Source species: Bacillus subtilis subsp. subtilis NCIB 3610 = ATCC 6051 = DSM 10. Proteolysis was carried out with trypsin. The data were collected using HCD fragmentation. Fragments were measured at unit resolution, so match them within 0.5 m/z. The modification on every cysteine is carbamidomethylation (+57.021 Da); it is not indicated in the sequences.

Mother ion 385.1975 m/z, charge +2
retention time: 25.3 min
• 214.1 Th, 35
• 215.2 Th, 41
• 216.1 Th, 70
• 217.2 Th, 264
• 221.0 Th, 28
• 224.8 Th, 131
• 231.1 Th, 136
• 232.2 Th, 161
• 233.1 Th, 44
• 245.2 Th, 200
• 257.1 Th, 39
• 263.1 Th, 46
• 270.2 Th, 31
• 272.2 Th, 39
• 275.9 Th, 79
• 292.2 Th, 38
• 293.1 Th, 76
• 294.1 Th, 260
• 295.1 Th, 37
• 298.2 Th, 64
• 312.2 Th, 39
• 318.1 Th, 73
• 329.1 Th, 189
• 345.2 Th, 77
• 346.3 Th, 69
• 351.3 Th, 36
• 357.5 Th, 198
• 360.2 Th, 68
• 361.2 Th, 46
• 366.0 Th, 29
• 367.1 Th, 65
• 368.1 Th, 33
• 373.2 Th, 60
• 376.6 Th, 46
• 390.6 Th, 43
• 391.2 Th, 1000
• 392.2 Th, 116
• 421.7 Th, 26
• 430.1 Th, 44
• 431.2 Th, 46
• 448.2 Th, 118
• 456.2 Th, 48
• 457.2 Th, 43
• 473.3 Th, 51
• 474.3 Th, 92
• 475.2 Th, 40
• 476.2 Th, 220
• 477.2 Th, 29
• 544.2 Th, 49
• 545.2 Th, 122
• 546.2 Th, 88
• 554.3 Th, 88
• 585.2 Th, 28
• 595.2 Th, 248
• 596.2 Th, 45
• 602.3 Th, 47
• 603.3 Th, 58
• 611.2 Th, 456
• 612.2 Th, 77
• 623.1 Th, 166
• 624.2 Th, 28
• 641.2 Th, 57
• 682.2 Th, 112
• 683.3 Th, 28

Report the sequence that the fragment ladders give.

A precursor at m/z 385.1975 with charge 2+ means a neutral mass of 768.380 Da.

y series, C-terminal residue first, counted from water plus a proton (19.018):
y2 294.1: +275.1 = a gap that may be C(+57.02) + D, or F + K/Q, or K/Q + M(+15.99) (this step gives no order)
y3 391.2: +97.1 = P
y4 554.3: +163.1 = Y
y5 611.2: +56.9 = G
y6 682.2: +71.0 = A
What is left from the last y ion to MH+: 87.2 = S

b-ion series, N-terminus onward, starting at 1.007 (a proton):
b 216.1: +215.1 = a gap that may be K/Q + S, or N + T (this step gives no order)
b 476.2: +260.1 = a gap that may be E + M, or F + L/I, or L/I + M(+15.99), or P + Y (this step gives no order)
b 623.1: +146.9 = F
The gap from the last b ion to the whole peptide (MH+, less water) is 128.3, which corresponds to K/Q

SAGYPFK matches; calculated mass 768.381 Da. Telling K from Q takes more than these masses.

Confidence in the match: 99%
Assignments:
294.1 y2 +FK
391.2 y3 +P
554.3 y4 +Y
611.2 y5 +G
682.2 y6 +A
216.1 b3 +SAG
476.2 b5 +YP
623.1 b6 +F
373.2 y3-H2O
448.2 a5
595.2 a6
392.2 y3 iso1
477.2 b5 iso1
612.2 y5 iso1
624.2 b6 iso1
683.3 y6 iso1